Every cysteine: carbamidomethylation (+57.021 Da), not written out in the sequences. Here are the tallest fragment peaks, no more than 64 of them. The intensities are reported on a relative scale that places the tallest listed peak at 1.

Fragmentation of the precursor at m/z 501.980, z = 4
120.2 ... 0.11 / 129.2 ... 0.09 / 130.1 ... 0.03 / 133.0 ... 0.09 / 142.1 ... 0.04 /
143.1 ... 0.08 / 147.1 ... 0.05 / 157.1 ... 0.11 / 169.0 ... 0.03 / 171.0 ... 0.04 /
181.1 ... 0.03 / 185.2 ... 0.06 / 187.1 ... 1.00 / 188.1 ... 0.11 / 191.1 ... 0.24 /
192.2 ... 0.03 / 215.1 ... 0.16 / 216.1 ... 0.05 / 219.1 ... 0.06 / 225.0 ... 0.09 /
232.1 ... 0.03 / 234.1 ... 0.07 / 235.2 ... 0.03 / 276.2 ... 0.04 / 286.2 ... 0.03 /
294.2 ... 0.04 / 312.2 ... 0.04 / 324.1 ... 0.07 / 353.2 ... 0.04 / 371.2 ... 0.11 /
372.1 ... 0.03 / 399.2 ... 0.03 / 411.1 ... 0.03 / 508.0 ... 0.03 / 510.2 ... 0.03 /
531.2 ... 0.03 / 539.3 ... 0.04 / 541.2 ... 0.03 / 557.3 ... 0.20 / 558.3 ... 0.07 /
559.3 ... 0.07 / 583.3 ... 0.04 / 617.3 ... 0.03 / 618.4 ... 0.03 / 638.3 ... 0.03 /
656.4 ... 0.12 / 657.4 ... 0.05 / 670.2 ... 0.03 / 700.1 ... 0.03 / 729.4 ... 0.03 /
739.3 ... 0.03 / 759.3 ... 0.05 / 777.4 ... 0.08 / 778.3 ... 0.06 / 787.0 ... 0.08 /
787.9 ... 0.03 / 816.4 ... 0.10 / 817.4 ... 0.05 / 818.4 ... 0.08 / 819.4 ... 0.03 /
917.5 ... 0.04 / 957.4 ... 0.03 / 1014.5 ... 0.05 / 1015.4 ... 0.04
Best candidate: TLAFSSHSCPTCVGEHSK (firm)
Formula: C83H129N25O29S2
Calculated mass: 2003.8829 Da
Intensity explained: 51%
Bonds covered: 10 of 17
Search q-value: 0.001
Measured neutral mass: 2003.891 Da
Order taken from the database: T1-L2, F4-C9, G14-E15
Explained peaks: 120.2 imm. F, 129.2 y1-H2O, 147.1 y1, 187.1 a2, 215.1 b2, 234.1 y2, 286.2 b3, 353.2 y3-H2O, 371.2 y3, 372.1 y3 isotope, 539.3 y5-H2O, 557.3 y5, 558.3 y5 isotope, 656.4 y6, 657.4 y6 isotope, 816.4 y7, 817.4 y7 isotope, 917.5 y8, 1014.5 y9

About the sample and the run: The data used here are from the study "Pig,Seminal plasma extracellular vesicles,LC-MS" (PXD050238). Source species: Sus scrofa domesticus. The sample: strain: Yorkshire; material: seminal plasma extracellular vesicles; extract: ultracentrifugation-isolated vesicles, urea lysis, FASP trypsin digest. Proteins were subjected to digestion with trypsin. Note that the data were acquired on Orbitrap Fusion with HCD fragmentation. Fragment m/z values are accurate only to about 0.5.